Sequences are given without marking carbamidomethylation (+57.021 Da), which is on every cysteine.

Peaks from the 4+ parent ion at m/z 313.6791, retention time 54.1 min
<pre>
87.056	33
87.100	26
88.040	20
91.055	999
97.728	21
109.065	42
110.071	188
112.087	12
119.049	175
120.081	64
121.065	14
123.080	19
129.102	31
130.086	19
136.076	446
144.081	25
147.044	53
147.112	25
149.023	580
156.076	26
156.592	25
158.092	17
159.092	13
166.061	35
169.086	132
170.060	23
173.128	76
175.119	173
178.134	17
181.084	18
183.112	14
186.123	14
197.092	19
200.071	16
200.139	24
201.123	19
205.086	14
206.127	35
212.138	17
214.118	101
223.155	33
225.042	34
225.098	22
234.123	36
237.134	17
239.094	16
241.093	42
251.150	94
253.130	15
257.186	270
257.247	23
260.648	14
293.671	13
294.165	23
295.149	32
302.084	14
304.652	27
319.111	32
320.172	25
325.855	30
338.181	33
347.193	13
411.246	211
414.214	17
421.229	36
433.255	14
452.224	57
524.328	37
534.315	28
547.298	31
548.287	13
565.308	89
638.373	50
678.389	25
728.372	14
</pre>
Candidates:
- YLHSLNIVHR (99%)
Mods: none | Molecular formula: C57H90N18O14 | Calculated mass: 1250.6884 Da | Precursor mass error: -0.9 ppm | Cleavages seen: 7 of 9 | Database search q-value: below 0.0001 | Taxon: Mus musculus | Residues whose order the peaks leave open: Y1-L2, S4-L5
Fragment annotation: immonium N = 87.056, immonium H = 110.071, immonium R-NH3 = 112.087, immonium Y = 136.076, y2 2+ = 156.592, y1-NH3 = 158.092, y1 = 175.119, y3 2+ = 206.127, y2-H2O = 294.165, y2-NH3 = 295.149, int LHS-H2O = 320.172, y8 3+ = 325.855, int LHS = 338.181, y3 = 411.246, b3 = 414.214, b7 2+ = 421.229, int HSLN = 452.224, y4 = 524.328, y5 = 638.373, b6 = 728.372

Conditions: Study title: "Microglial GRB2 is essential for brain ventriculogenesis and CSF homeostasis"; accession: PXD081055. The sample was prepared from Mus musculus. Recorded for this sample: material: whole brain; genotype: microglia-specific Grb2 knockout (Cx3cr1-Cre Grb2 fl/fl); health: hydrocephalus. For digestion, trypsin was used. MS instrument: Q Exactive Plus | fragmentation: HCD.